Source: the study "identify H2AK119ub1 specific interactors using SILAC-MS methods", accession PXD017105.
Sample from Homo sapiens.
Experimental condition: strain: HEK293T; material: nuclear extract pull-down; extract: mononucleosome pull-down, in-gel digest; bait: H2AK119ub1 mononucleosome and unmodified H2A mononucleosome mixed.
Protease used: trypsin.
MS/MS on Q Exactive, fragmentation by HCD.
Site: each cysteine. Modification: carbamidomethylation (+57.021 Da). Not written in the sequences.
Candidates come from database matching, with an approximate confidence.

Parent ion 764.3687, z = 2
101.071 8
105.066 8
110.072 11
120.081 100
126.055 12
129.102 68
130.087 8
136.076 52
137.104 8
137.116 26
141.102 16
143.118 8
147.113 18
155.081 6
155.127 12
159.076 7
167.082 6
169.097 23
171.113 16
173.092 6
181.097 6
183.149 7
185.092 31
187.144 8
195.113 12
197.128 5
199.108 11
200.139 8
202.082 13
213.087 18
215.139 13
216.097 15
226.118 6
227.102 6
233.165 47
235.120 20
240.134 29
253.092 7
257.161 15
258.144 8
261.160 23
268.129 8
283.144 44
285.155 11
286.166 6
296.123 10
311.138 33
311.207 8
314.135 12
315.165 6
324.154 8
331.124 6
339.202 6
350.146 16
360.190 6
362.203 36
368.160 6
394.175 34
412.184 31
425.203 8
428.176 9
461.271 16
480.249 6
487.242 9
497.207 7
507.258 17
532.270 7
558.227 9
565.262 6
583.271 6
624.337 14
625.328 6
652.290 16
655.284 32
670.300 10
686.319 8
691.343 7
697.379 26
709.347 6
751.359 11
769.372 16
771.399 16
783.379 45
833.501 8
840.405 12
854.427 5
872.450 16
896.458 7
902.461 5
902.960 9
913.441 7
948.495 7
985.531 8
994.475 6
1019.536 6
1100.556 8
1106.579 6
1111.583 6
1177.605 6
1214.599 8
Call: DPTNDLTFYVSQK
Chance of being right: 99%
Mods: none | Molecular formula: C68H102N16O24 | Mass error: -1.6 ppm | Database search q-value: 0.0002 | Protein's organism: Homo sapiens | Order taken from the database: D1-P2, S11-Q12
Annotation: 101.071 is Imm-Q | 120.081 is Imm-F | 129.102 is y1-H2O+ | 130.087 is y1-NH3+ | 136.076 is Imm-Y | 147.113 is y1+ | 185.092 is a2+ | 213.087 is b2+ | 257.161 is y2-H2O+ | 258.144 is y2-NH3+ | 296.123 is b3-H2O+ | 314.135 is b3+ | 315.165 is internal VSQ | 331.124 is internal TND | 362.203 is y3+ | 394.175 is internal TFY-H2O | 412.184 is internal TFY | 428.176 is b4+ | 461.271 is y4+ | 624.337 is y5+ | 771.399 is y6+ | 854.427 is y7-H2O+ | 872.450 is y7+ | 985.531 is y8+ | 1100.556 is y9+ | 1214.599 is y10+